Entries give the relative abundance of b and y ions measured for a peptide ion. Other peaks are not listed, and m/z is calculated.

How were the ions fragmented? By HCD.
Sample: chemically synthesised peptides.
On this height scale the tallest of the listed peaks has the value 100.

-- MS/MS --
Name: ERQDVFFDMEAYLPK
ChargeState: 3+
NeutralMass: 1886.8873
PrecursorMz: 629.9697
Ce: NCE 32
147.113/14 = y(1)+
244.166/100 = y(2)+
265.122/3 = b(4)++
286.151/2 = b(2)+
314.656/3 = b(5)++
357.250/20 = y(3)+
414.210/2 = b(3)+
426.220/3 = y(7)++
519.238/4 = b(8)++
520.313/11 = y(4)+
529.237/67 = b(4)+
584.758/2 = b(9)++
591.350/31 = y(5)+
628.305/99 = b(5)+
720.393/39 = y(6)+
775.373/91 = b(6)+
851.433/24 = y(7)+
922.442/10 = b(7)+
966.460/37 = y(8)+
1037.469/45 = b(8)+
1113.529/14 = y(9)+
1168.509/4 = b(9)+
1260.597/2 = y(10)+
1368.589/4 = b(11)+

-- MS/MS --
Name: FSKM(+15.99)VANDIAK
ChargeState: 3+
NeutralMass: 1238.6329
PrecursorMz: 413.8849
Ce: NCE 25
147.113/15 = y(1)+
218.150/27 = y(2)+
235.108/8 = b(2)+
255.623/5 = b(4)++
280.656/2 = y(5)++
305.157/10 = b(5)++
316.174/2 = y(6)++
331.234/19 = y(3)+
340.675/7 = b(6)++
363.203/9 = b(3)+
397.697/1 = b(7)++
439.226/1 = y(8)++
446.261/23 = y(4)+
455.210/14 = b(8)++
503.273/27 = y(9)++
510.238/12 = b(4)+
511.752/1 = b(9)++
546.790/100 = y(10)++
560.304/97 = y(5)+
609.307/23 = b(5)+
631.341/35 = y(6)+
680.344/7 = b(6)+
730.409/11 = y(7)+
877.445/16 = y(8)+
909.413/6 = b(8)+

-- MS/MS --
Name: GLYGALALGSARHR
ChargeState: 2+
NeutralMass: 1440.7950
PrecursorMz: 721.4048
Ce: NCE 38
171.113/16 = b(2)+
175.119/100 = y(1)+
312.178/19 = y(2)+
334.176/12 = b(3)+
391.198/13 = b(4)+
434.249/29 = y(8)++
462.235/18 = b(5)+
636.352/25 = y(12)++
683.370/25 = y(6)+
796.454/10 = y(7)+
867.491/16 = y(8)+
1108.633/8 = y(11)+
1130.632/12 = b(12)+
1267.691/13 = b(13)+

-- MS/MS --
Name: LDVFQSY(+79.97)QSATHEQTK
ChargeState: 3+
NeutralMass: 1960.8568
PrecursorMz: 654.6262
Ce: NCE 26
147.113/3 = y(1)+
229.118/35 = b(2)+
248.160/3 = y(2)+
328.187/29 = b(3)+
372.188/2 = y(6)++
376.219/2 = y(3)+
451.222/2 = y(8)++
475.255/4 = b(4)+
505.262/4 = y(4)+
515.252/2 = y(9)++
603.314/3 = b(5)+
636.766/8 = y(10)++
642.321/6 = y(5)+
680.282/58 = y(11)++
743.368/8 = y(6)+
744.312/28 = y(12)++
814.405/5 = y(7)+
817.846/100 = y(13)++
867.380/37 = y(14)++
901.437/6 = y(8)+
924.894/27 = y(15)++
1029.496/2 = y(9)+
1272.526/1 = y(10)+
1359.558/4 = y(11)+

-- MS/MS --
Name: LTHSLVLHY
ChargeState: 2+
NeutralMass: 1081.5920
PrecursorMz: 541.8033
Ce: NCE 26
182.081/100 = y(1)+
215.139/6 = b(2)+
319.140/21 = y(2)+
352.198/11 = b(3)+
432.224/6 = y(3)+
434.737/97 = y(7)++
439.230/4 = b(4)+
451.266/28 = b(8)++
485.261/33 = y(8)++
531.293/7 = y(4)+
552.314/5 = b(5)+
644.377/7 = y(5)+
651.382/13 = b(6)+
731.409/34 = y(6)+
764.466/16 = b(7)+
868.468/17 = y(7)+

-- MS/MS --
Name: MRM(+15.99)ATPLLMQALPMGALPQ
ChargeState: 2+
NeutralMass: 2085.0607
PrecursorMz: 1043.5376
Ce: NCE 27
147.076/6 = y(1)+
244.129/100 = y(2)+
357.213/10 = y(3)+
595.298/5 = b(10)++
607.269/8 = b(5)+
630.817/15 = b(11)++
687.359/7 = b(12)++
713.365/26 = y(7)+
735.885/1 = b(13)++
817.406/4 = b(7)+
826.449/4 = y(8)+
829.916/6 = b(15)++
865.435/16 = b(16)++
897.486/2 = y(9)+
921.977/7 = b(17)++
930.490/5 = b(8)+
1025.545/2 = y(10)+
1061.530/6 = b(9)+
1189.589/5 = b(10)+
1260.626/5 = b(11)+
1373.710/50 = b(12)+
1479.806/2 = y(14)+
1601.803/3 = b(14)+
1729.862/6 = b(16)+
1842.946/39 = b(17)+

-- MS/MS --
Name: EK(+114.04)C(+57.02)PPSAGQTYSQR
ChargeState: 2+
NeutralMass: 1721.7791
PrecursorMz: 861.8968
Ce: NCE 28
175.119/5 = y(1)+
372.188/15 = b(2)+
390.210/6 = y(3)+
532.218/52 = b(3)+
547.765/4 = y(10)++
553.273/4 = y(4)+
596.291/41 = y(11)++
654.321/5 = y(5)+
676.307/14 = y(12)++
782.379/2 = y(6)+
813.356/2 = b(6)+
839.401/17 = y(7)+
884.393/2 = b(7)+
910.438/8 = y(8)+
997.470/5 = y(9)+
1094.522/19 = y(10)+
1191.575/100 = y(11)+
1351.606/27 = y(12)+

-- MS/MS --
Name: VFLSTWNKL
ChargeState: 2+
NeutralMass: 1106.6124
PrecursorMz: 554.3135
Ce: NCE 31
132.102/8 = y(1)+
247.144/100 = b(2)+
260.197/22 = y(2)+
360.228/6 = b(3)+
374.240/28 = y(3)+
560.319/17 = y(4)+
661.367/20 = y(5)+
748.399/76 = y(6)+
861.483/100 = y(7)+
1008.551/24 = y(8)+

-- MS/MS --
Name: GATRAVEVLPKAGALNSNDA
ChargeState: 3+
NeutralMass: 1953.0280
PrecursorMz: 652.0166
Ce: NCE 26
205.082/36 = y(2)+
319.125/8 = y(3)+
343.185/8 = b(7)++
392.719/38 = b(8)++
406.157/8 = y(4)+
449.261/19 = b(9)++
520.200/4 = y(5)+
529.267/17 = y(11)++
556.320/8 = b(6)+
597.354/6 = b(12)++
625.864/4 = b(13)++
635.344/2 = y(13)++
661.383/8 = b(14)++
685.363/34 = b(7)+
717.925/13 = b(15)++
774.946/40 = b(16)++
784.431/100 = b(8)+
818.462/9 = b(17)++
875.484/28 = b(18)++
897.515/96 = b(9)+
932.997/9 = b(19)++
1057.527/17 = y(11)+

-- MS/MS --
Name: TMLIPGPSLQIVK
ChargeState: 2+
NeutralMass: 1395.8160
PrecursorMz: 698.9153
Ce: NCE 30
233.095/43 = b(2)+
346.180/52 = b(3)+
392.750/2 = y(7)++
459.264/5 = b(4)+
469.787/15 = y(9)++
487.324/2 = y(4)+
526.329/3 = y(10)++
600.408/1 = y(5)+
784.493/4 = y(7)+
841.514/5 = y(8)+
938.567/100 = y(9)+
1051.651/3 = y(10)+
1164.735/2 = y(11)+

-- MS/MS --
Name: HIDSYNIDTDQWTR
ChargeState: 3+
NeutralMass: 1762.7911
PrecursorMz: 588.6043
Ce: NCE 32
175.119/23 = y(1)+
251.150/34 = b(2)+
276.167/24 = y(2)+
295.656/2 = y(4)++
308.640/2 = b(5)++
353.169/2 = y(5)++
365.661/5 = b(6)++
366.177/14 = b(3)+
403.693/2 = y(6)++
422.203/3 = b(7)++
453.209/44 = b(4)+
461.207/1 = y(7)++
462.246/34 = y(3)+
530.241/3 = b(9)++
590.305/53 = y(4)+
616.273/32 = b(5)+
705.331/35 = y(5)+
730.315/100 = b(6)+
806.379/55 = y(6)+
843.400/7 = b(7)+
921.406/70 = y(7)+
958.427/6 = b(8)+
1034.490/8 = y(8)+